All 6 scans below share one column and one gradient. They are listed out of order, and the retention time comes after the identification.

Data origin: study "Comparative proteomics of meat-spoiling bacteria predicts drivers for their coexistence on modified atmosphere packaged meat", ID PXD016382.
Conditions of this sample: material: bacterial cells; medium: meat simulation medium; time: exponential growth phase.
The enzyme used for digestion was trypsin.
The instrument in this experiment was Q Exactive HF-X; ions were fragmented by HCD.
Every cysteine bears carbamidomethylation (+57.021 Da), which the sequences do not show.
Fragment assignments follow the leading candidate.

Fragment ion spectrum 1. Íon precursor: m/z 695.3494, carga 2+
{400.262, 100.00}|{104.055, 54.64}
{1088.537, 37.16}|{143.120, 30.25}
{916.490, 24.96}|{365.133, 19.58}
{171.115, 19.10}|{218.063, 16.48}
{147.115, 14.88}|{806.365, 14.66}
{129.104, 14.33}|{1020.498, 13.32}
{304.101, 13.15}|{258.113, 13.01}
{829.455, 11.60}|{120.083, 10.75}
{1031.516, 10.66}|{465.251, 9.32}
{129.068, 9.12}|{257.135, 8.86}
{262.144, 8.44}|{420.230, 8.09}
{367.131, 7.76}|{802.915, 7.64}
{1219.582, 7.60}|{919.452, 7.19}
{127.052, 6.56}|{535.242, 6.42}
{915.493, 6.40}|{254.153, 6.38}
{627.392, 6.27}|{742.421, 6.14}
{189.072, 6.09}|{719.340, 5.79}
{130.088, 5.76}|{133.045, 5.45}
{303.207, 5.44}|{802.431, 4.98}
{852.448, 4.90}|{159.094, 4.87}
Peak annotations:
y1 147.115
y3 303.207
y4 400.262
y6 627.392
y7 742.421
y8 829.455
y9 916.490
y10 1031.516
y11 1088.537
y12 1219.582
b2 171.115
y1-H2O 129.104
y1-NH3 130.088
a2 143.120
internal-MG 189.072
internal-PGV 254.153
internal-MGD 304.101
Imm-M 104.055
Putative peptide: GLMGDSSDNIPGVK
Probability correct: 99%
Likely co-fragmented peptide: GAEITISAEGADEK, 2+, precursor 695.85. Ions: b2 129.068, b3 258.113, y8 806.365, y9 919.452, y10 1020.498
RT (min): 44.3

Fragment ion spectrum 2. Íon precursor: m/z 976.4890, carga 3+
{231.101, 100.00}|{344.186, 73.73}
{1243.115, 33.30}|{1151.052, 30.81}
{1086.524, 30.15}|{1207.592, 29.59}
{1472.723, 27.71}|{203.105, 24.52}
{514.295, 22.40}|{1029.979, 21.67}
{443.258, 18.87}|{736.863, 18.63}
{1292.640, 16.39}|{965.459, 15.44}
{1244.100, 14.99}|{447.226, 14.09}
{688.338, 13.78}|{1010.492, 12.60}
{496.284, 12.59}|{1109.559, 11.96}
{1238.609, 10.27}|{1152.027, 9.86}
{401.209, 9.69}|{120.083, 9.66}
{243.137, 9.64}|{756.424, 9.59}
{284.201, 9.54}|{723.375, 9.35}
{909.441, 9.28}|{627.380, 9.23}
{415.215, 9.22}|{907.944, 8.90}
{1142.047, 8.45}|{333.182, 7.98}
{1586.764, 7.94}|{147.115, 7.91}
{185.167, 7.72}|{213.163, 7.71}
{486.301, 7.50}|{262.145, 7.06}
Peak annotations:
y1 147.115
y2 262.145
y3 333.182
y4 447.226
y6 723.375
y8 909.441
y9 1010.492
y10 1109.559
y11 1238.609
y12^2 688.338
y13 1472.723
y13^2 736.863
y14 1586.764
y16^2 907.944
y17^2 965.459
y18^2 1029.979
y19^2 1086.524
y20^2 1151.052
y21^2 1207.592
y22^2 1243.115
y23^2 1292.640
b2 231.101
b3 344.186
b4 443.258
b5 514.295
b6 627.380
b7 756.424
y20-H2O^2 1142.047
b5-H2O 496.284
a2 203.105
a5 486.301
internal-IV-CO 185.167
internal-IV 213.163
internal-EI 243.137
internal-IVA 284.201
Putative peptide: TEIVALELEDDINPHEVTGEYLNADK
Probability correct: 99%
RT (min): 57.3

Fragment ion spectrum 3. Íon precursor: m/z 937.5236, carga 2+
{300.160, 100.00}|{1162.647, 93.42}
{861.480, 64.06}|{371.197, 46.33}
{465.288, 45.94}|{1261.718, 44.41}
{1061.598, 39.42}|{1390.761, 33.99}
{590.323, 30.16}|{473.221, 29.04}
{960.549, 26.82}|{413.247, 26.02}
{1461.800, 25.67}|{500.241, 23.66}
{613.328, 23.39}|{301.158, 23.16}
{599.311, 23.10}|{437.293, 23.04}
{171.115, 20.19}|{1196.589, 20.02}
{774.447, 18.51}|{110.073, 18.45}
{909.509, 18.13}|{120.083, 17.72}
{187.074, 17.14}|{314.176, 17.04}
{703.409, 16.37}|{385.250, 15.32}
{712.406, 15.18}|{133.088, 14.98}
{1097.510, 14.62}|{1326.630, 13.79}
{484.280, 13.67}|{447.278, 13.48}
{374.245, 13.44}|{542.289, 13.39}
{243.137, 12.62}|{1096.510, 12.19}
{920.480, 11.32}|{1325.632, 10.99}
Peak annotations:
y3 374.245
y5 590.323
y6 703.409
y7 774.447
y8 861.480
y9 960.549
y10 1061.598
y11 1162.647
y12 1261.718
y13 1390.761
y14 1461.800
b2 171.115
b3 300.160
b4 413.247
b5 484.280
b6 613.328
a4 385.250
internal-GE 187.074
internal-EL 243.137
internal-ELA 314.176
internal-GELA 371.197
Putative peptide: IGELAEVTTVSALSEQVK
Probability correct: 99%
RT (min): 54.8

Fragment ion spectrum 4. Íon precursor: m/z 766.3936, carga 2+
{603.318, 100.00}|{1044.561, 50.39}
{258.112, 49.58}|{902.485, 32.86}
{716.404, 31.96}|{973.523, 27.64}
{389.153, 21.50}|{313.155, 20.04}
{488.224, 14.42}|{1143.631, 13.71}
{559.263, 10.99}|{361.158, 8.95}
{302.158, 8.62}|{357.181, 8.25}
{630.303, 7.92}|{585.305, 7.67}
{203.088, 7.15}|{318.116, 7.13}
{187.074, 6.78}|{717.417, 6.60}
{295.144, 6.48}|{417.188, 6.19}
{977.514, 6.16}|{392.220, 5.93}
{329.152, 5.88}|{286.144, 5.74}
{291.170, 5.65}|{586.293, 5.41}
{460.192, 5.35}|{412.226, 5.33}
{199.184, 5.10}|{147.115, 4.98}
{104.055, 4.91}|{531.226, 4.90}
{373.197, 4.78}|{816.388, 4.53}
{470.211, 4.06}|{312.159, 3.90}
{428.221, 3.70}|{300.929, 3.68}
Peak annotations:
y1 147.115
y3 291.170
y4 392.220
y6 603.318
y7 716.404
y8 902.485
y9 973.523
y10 1044.561
y11 1143.631
b2 187.074
b3 258.112
b4 389.153
b5 488.224
b6 559.263
b7 630.303
b8 816.388
y6-H2O 585.305
y6-NH3 586.293
b5-H2O 470.211
a4 361.158
internal-AM 203.088
internal-PNT-H2O 295.144
internal-AMV 302.158
internal-PNT 313.155
internal-DAM 318.116
internal-AMVA 373.197
internal-DAMV 417.188
Imm-M 104.055
Putative peptide: ADAMVAAWLPNTSGK
Probability correct: 99%
RT (min): 53.9

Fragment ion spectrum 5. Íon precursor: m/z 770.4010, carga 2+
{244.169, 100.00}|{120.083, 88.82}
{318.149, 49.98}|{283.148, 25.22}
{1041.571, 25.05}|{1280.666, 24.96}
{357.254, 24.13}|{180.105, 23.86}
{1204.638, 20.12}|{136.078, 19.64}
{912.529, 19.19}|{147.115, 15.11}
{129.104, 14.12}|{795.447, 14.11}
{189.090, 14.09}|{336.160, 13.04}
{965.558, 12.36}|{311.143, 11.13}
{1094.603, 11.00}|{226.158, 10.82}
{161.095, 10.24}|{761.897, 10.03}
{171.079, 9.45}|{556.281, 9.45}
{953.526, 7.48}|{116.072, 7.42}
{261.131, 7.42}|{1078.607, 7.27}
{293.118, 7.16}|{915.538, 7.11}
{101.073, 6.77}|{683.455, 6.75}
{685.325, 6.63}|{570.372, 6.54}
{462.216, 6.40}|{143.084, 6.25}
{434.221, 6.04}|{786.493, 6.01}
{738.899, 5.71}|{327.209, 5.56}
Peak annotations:
y1 147.115
y2 244.169
y3 357.254
y5 570.372
y6 683.455
y8 912.529
y9 1041.571
y10 1204.638
b2 189.090
b3 336.160
y1-H2O 129.104
y2-H2O 226.158
b2-H2O 171.079
b3-H2O 318.149
a2 161.095
internal-FY-CO 283.148
internal-YE 293.118
internal-FY 311.143
internal-LNV 327.209
Imm-F 120.083
Imm-Y 136.078
Putative peptide: STFYENDLNVIPK
Probability correct: 99%
Likely co-fragmented peptide: LM[Oxidation]GEEGLSSVFVTR, 2+, precursor 770.90. Ions: b2 261.131, y7 795.447, y9 965.558, y10 1094.603, y12 1280.666
RT (min): 51.3

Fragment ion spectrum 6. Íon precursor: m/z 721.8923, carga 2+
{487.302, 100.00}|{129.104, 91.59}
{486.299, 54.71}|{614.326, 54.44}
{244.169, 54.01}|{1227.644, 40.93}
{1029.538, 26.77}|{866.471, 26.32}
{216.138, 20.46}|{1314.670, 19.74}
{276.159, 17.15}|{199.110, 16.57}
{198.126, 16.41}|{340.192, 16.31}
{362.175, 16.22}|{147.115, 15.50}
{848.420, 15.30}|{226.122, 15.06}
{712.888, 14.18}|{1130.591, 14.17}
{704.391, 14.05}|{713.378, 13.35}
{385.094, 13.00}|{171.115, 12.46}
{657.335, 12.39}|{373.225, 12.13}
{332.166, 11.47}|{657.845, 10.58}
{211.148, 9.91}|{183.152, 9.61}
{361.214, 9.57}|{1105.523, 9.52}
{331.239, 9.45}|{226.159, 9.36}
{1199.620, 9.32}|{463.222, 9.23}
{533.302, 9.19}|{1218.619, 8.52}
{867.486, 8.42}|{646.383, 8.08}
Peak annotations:
y1 147.115
y2 244.169
y5 533.302
y6 646.383
y8 866.471
y9 1029.538
y10 1130.591
y11 1227.644
y11^2 614.326
y12 1314.670
y12^2 657.845
b2 216.138
b11 1199.620
y1-H2O 129.104
y2-H2O 226.159
b2-H2O 198.126
b2-NH3 199.110
precursor-H2O^2 712.888
precursor-NH3^2 713.378
internal-PTY 362.175
Putative peptide: KSPTYGYITSTPK
Probability correct: 99%
RT (min): 33.9